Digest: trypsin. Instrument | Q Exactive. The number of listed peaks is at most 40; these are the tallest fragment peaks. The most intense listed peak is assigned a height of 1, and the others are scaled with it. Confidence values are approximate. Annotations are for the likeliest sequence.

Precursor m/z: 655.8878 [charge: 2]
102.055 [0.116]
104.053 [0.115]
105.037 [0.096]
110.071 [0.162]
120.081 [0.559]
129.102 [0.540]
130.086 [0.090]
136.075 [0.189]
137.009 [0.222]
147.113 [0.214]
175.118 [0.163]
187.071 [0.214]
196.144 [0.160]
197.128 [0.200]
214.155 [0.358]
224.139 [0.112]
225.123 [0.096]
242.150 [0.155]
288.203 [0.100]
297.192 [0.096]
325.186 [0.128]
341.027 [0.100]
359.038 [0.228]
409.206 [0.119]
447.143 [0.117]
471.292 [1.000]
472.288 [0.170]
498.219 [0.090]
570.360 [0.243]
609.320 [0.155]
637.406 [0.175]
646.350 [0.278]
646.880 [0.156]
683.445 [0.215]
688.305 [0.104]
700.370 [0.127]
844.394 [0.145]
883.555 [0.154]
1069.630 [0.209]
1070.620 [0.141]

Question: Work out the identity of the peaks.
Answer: 147.113 (y1 +K) | 471.292 (y5) | 570.360 (y6 +V) | 683.445 (y7 +I) | 883.555 (y9 +SL) | 1069.630 (y11 +GE) | 242.150 (b2 +QI) | 129.102 (y1-18) | 130.086 (y1-17) | 224.139 (b2-18) | 225.123 (b2-17) | 498.219 (b5-17) | 214.155 (a2) | 646.880 (precursor-18^2) | 325.186 (internal-PGGI) | 102.055 (imm(E))

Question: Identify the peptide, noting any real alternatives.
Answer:
1. QIGESLIVPGGIK	0.99

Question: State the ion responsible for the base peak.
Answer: m/z 471.292 corresponds to y5, i.e. the last 5 residues (PGGIK), charge 1+.

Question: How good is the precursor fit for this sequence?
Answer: Theory gives m/z 655.8876; the error is then +0.4 ppm.

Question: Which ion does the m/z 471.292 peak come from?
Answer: At m/z 471.292 the ion is y5, which denotes the last 5 residues (PGGIK), charge 1+.